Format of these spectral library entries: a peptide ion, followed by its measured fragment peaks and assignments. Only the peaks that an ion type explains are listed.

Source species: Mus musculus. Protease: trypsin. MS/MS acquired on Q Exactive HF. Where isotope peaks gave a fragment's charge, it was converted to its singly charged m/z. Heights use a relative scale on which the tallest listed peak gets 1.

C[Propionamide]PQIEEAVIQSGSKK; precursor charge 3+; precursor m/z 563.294
101.072   0.16 "imm(Q)"
102.056   0.29 "imm(E)"
129.103   1.00 "y1-18"
130.087   0.33 "y1-17"
143.118   0.18 "int. AV-28"
147.059   0.23 "a1"
147.113   0.68 "y1"
171.113   0.12 "int. AV"
185.165   0.24 "int. VI-28"
213.160   0.12 "int. VI"
216.098   0.12 "int. QS"
216.135   0.09 "int. SK"
226.119   0.19 "int. PQ"
242.151   0.17 "int. QI"
259.093   0.07 "int. EE"
308.675   0.11 "y6-18(2+)"
309.167   0.09 "y6-17(2+)"
339.203   0.11 "int. PQI"
374.222   0.30 "y7(2+)"
400.166   0.17 "b3"
419.263   0.19 "y4"
468.246   0.12 "int. PQIE"
506.295   0.83 "y5"
513.250   0.24 "b4"
616.344   0.15 "y6-18"
617.326   0.59 "y6-17"
634.353   0.67 "y6"
642.293   0.11 "b5"
729.426   0.08 "y7-18"
747.438   0.99 "y7"
771.336   0.46 "b6"
842.373   0.69 "b7"
846.505   0.20 "y8"
917.542   0.10 "y9"
941.442   0.37 "b8"
1046.585   0.09 "y10"
1175.629   0.08 "y11"
1513.825   0.14 "y14"
Chance of being right: 85%

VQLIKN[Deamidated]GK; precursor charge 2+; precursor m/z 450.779
101.071   0.05 "imm(Q)"
129.102   1.00 "y1-18"
130.086   0.18 "y1-17"
147.113   0.29 "y1"
186.124   0.06 "y2-18"
200.139   0.06 "a2"
204.134   0.42 "y2"
211.108   0.31 "b2-17"
228.134   0.82 "b2"
242.186   0.06 "int. IK"
244.129   0.06 "int. KN[Deamidated]"
301.151   0.09 "y3-18"
319.161   0.65 "y3"
341.219   0.21 "b3"
429.246   0.09 "y4-18"
447.256   0.32 "y4"
470.297   0.13 "int. LIKN[Deamidated]"
560.340   0.24 "y5"
673.424   0.60 "y6"
697.424   0.05 "b6"
784.455   0.32 "y7-17"
801.483   0.13 "y7"
900.551   0.15 "parent"
Chance of being right: 99%